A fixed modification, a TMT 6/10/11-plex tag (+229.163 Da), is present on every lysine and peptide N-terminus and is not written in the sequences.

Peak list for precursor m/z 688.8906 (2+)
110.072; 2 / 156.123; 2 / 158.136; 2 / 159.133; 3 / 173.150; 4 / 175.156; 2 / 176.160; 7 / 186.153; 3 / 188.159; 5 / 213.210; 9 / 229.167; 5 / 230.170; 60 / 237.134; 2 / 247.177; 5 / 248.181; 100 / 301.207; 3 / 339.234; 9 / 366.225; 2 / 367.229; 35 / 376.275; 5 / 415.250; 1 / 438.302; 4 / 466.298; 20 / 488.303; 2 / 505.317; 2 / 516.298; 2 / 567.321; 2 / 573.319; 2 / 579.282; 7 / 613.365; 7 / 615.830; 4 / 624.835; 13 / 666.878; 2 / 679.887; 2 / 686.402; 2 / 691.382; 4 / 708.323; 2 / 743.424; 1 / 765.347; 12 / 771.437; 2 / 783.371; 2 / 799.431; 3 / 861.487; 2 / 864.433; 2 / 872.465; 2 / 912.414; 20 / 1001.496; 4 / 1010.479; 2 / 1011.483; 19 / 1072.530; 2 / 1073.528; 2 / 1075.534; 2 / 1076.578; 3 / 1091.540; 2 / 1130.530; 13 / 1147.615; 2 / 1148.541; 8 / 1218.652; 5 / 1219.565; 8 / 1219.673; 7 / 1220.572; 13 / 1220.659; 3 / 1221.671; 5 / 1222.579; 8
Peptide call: AGGTGLGEEK
Confidence: 90%
Molecular formula: C53[13C]8H103N13[15N]2O20 | Calculated mass: 1375.7713 Da | Share of listed intensity explained: 19% | Bond coverage: 8 of 9 | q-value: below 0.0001 | Protein's organism: Equus caballus | Measured neutral mass: 1375.767 Da | Residues the ladder does not order: none
Labelled peaks:
376.275 y1
505.317 y2
691.382 y4
861.487 y6
1076.578 y9
301.207 b1
415.250 b3
516.298 b4
573.319 b5
686.402 b6
743.424 b7
872.465 b8
488.303 a4
679.887 precursor-H2O^2+
230.170 tag ion

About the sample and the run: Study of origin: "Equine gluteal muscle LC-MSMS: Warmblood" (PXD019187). The sample derives from Equus caballus. Proteolytic enzyme: trypsin. MS used: Q Exactive HF.